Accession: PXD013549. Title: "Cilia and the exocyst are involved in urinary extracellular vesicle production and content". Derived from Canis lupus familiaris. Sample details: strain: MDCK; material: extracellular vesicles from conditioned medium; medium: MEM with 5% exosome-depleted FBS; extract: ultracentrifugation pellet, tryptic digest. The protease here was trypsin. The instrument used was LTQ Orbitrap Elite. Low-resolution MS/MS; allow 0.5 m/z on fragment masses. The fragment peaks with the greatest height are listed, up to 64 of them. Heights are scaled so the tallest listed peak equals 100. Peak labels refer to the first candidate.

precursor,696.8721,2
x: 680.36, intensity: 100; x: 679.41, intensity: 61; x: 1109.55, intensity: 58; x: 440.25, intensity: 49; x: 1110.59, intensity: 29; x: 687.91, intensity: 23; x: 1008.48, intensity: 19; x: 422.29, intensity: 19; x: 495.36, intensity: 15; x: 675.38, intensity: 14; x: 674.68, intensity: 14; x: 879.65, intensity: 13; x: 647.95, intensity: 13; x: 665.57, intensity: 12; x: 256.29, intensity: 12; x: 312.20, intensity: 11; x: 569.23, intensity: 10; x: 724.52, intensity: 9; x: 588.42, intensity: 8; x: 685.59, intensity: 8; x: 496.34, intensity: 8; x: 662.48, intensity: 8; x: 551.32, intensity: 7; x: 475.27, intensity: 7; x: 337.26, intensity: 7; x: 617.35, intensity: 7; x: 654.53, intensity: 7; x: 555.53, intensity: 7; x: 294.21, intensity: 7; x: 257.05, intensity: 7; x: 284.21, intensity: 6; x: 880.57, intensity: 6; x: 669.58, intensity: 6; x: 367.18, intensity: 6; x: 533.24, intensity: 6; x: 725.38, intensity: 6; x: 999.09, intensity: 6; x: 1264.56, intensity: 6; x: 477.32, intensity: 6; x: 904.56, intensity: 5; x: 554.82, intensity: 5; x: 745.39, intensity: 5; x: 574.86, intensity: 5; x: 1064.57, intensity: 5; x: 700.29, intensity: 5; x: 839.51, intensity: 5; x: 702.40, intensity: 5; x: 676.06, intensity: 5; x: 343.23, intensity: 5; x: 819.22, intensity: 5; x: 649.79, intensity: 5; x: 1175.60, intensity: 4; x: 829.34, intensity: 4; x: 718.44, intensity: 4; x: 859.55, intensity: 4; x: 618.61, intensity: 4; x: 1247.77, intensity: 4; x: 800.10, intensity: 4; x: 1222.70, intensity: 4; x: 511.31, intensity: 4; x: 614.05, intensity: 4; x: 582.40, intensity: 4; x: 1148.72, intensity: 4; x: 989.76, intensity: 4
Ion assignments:
- 475.27: y4
- 675.38: y6 +EA
- 879.65: y8 +GF
- 440.25: y8^2
- 1008.48: y9 +E
- 1109.55: y10 +T
- 1222.70: y11 +I
- 284.21: b2 +(cam)-II
- 718.44: b6
- 367.18: b3-18
- 700.29: b6-18
- 829.34: b7-18
- 256.29: a2
- 687.91: prec-18^2
- 880.57: y8 13C
- 1110.59: y10 13C
Ranked matches: {"(cam)-IITEGFEAAKEK": 0.75}
Precursor neutral mass: 1391.730 Da